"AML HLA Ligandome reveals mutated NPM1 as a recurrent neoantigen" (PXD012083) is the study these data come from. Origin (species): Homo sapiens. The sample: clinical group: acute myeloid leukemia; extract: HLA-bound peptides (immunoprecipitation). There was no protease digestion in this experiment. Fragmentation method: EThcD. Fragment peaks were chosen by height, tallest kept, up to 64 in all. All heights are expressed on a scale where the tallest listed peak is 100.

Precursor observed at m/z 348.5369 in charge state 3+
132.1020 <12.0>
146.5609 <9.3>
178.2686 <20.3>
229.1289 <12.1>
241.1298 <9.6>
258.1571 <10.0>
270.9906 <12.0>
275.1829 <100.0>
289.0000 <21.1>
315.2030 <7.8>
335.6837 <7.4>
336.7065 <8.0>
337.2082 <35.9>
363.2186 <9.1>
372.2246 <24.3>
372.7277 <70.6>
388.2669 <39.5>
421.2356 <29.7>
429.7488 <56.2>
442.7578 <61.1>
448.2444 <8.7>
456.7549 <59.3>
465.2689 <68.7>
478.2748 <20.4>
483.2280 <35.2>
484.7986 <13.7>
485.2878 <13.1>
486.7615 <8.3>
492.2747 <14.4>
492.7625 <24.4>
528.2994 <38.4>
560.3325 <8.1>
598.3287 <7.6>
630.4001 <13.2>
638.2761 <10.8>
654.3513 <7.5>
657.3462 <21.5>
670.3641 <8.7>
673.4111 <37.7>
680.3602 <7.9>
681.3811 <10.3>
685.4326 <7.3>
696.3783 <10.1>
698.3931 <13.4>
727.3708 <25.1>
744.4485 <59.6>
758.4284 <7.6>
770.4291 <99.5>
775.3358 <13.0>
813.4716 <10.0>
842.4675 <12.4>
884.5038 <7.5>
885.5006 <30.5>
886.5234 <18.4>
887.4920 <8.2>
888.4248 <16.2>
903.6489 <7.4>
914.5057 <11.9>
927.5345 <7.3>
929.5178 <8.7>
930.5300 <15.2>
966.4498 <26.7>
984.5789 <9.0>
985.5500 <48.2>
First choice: TRLERANAL [high, 99%]
Modifications: none
Formula: C43H78N16O14
Precursor error: +0.5 ppm
Explained intensity: 52%
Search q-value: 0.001
Species: Homo sapiens
Precursor neutral mass: 1042.589 Da
Order taken from the database: T1-R2
Annotated peaks:
132.1020 <12.0> <y1+>
146.5609 <9.3> <?>
178.2686 <20.3> <?>
229.1289 <12.1> <?>
241.1298 <9.6> <b2-NH3+>
258.1571 <10.0> <b2+>
270.9906 <12.0> <?>
275.1829 <100.0> <c2+>
289.0000 <21.1> <?>
315.2030 <7.8> <?>
335.6837 <7.4> <?>
336.7065 <8.0> <?>
337.2082 <35.9> <c5++>
363.2186 <9.1> <?>
372.2246 <24.3> <?>
372.7277 <70.6> <c6++>
388.2669 <39.5> <c3+>
421.2356 <29.7> <b7++>
429.7488 <56.2> <c7++>
442.7578 <61.1> <?>
448.2444 <8.7> <b8-NH3++>
456.7549 <59.3> <b8++>
465.2689 <68.7> <c8++>
478.2748 <20.4> <?>
483.2280 <35.2> <?>
484.7986 <13.7> <?>
485.2878 <13.1> <?>
486.7615 <8.3> <?>
492.2747 <14.4> <?>
492.7625 <24.4> <?>
528.2994 <38.4> <z5+>
560.3325 <8.1> <?>
598.3287 <7.6> <?>
630.4001 <13.2> <?>
638.2761 <10.8> <?>
654.3513 <7.5> <?>
657.3462 <21.5> <z6+>
670.3641 <8.7> <?>
673.4111 <37.7> <c5+>
680.3602 <7.9> <?>
681.3811 <10.3> <?>
685.4326 <7.3> <?>
696.3783 <10.1> <?>
698.3931 <13.4> <?>
727.3708 <25.1> <?>
744.4485 <59.6> <c6+>
758.4284 <7.6> <?>
770.4291 <99.5> <z7+>
775.3358 <13.0> <?>
813.4716 <10.0> <?>
842.4675 <12.4> <?>
884.5038 <7.5> <?>
885.5006 <30.5> <?>
886.5234 <18.4> <?>
887.4920 <8.2> <?>
888.4248 <16.2> <?>
903.6489 <7.4> <?>
914.5057 <11.9> <?>
927.5345 <7.3> <z8+H+>
929.5178 <8.7> <?>
930.5300 <15.2> <?>
966.4498 <26.7> <?>
984.5789 <9.0> <?>
985.5500 <48.2> <?>